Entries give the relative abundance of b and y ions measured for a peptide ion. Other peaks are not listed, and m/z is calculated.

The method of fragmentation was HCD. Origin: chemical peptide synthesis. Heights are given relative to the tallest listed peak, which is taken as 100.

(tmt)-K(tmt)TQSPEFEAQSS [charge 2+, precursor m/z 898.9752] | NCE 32
[106.050,3.00][y1]  [193.082,2.00][y2]  [321.140,4.00][y3]  [392.178,1.00][y4]
[565.335,36.01][b6++]  [587.428,7.00][b1]  [638.869,31.01][b7++]  [668.289,1.00][y6]
[688.476,3.00][b2]  [703.390,100.00][b8++]  [738.909,68.99][b9++]  [802.938,50.00][b10++]
[816.534,8.00][b3]  [846.454,12.00][b11++]  [894.384,2.00][y8]  [903.566,14.00][b4]
[1129.662,7.00][b6]  [1276.730,3.00][b7]  [1405.773,5.00][b8]  [1476.810,4.00][b9]

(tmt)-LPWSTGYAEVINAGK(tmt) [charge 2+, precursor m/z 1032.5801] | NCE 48
[343.254,100.00][b1]  [376.276,26.00][y1]  [433.297,39.99][y2]  [440.307,13.00][b2]
[504.334,25.00][y3]  [618.377,20.00][y4]  [626.386,8.00][b3]  [713.418,6.00][b4]
[731.461,10.00][y5]  [814.466,3.00][b5]  [830.530,4.00][y6]  [871.488,7.00][b6]
[959.572,2.00][y7]  [1034.551,3.00][b7]  [1105.588,3.00][b8]  [1234.631,2.00][b9]

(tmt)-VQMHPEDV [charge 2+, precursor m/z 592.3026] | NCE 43
[118.086,6.00][y1]  [233.113,4.00][y2]  [329.239,31.01][b1]  [362.156,2.00][y3]
[363.202,7.00][b4++]  [411.728,1.00][b5++]  [457.297,100.00][b2]  [459.209,7.00][y4]
[476.250,2.00][b6++]  [533.763,1.00][b7++]  [588.338,54.98][b3]  [725.397,12.00][b4]

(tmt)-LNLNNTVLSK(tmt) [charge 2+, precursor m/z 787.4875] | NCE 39
[343.254,83.98][b1]  [376.276,56.98][y1]  [457.297,100.00][b2]  [463.308,91.02][y2]
[570.381,42.99][b3]  [576.392,85.99][y3]  [675.460,37.99][y4]  [684.424,37.99][b4]
[776.508,29.00][y5]  [798.467,37.01][b5]  [890.551,27.00][y6]  [899.515,50.00][b6]
[998.583,39.99][b7]  [1004.594,35.01][y7]  [1111.667,30.00][b8]  [1117.678,16.00][y8]
[1198.699,13.00][b9]  [1231.721,30.00][y9]

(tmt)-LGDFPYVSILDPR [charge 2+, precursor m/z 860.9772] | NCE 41
[175.119,31.01][y1]  [272.172,100.00][y2]  [343.254,6.00][b1]  [400.276,3.00][b2]
[515.303,36.01][b3]  [662.371,11.00][b4]  [759.424,3.00][b5]  [922.487,5.00][b6]
[1021.556,2.00][b7]  [1108.588,2.00][b8]

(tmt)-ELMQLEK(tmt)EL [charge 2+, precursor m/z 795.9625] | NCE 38
[359.213,100.00][b1]  [472.297,71.00][b2]  [603.337,47.00][b3]  [618.402,41.99][y3]
[665.894,31.01][b7++]  [730.415,35.01][b8++]  [731.396,68.99][b4]  [747.445,33.01][y4]
[844.480,30.00][b5]  [860.529,31.01][y5]  [973.523,32.01][b6]  [988.588,23.00][y6]
[1119.628,25.00][y7]  [1232.712,18.01][y8]

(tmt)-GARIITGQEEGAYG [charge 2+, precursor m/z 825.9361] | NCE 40
[239.103,78.52][y2]  [287.192,9.68][b1]  [358.229,7.53][b2]  [449.787,9.68][b7++]
[513.817,44.09][b8++]  [514.330,44.09][b3]  [578.338,83.89][b9++]  [627.414,6.45][b4]
[642.859,80.66][b10++]  [671.370,100.00][b11++]  [706.888,11.83][b12++]  [740.498,6.45][b5]
[898.567,11.83][b7]  [1026.626,12.90][b8]  [1155.668,11.83][b9]  [1284.711,8.60][b10]
[1341.732,11.83][b11]  [1412.770,3.23][b12]

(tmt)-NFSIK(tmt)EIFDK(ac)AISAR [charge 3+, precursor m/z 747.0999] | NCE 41
[175.119,58.98][y1]  [246.156,9.00][y2]  [333.188,13.00][y3]  [344.213,43.99][b1]
[446.272,9.00][y4]  [491.282,16.00][b2]  [517.309,16.00][y5]  [524.831,16.00][b5++]
[578.314,37.99][b3]  [589.353,42.99][b6++]  [645.895,23.00][b7++]  [687.415,100.00][y6]
[691.398,14.00][b4]  [719.429,12.00][b8++]  [774.951,10.00][y11++]  [776.942,60.99][b9++]
[802.442,17.00][y7]  [831.493,4.00][y12++]  [861.995,21.00][b10++]  [875.009,8.00][y13++]
[897.514,15.00][b11++]  [948.543,10.00][y14++]  [949.510,22.00][y8]  [1033.090,8.00][b14++]
[1062.594,20.00][y9]  [1177.698,4.00][b6]  [1191.637,18.01][y10]

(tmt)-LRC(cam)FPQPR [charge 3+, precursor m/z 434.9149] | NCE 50
[175.119,100.00][y1]  [250.181,60.99][b2++]  [272.172,62.01][y2]  [330.197,37.99][b3++]
[343.254,54.00][b1]  [400.230,10.00][y3]  [403.731,7.00][b4++]  [452.257,2.00][b5++]
[497.283,50.00][y4]  [499.355,23.00][b2]  [644.352,7.00][y5]  [659.386,3.00][b3]
[804.382,8.00][y6]  [806.454,2.00][b4]  [903.507,2.00][b5]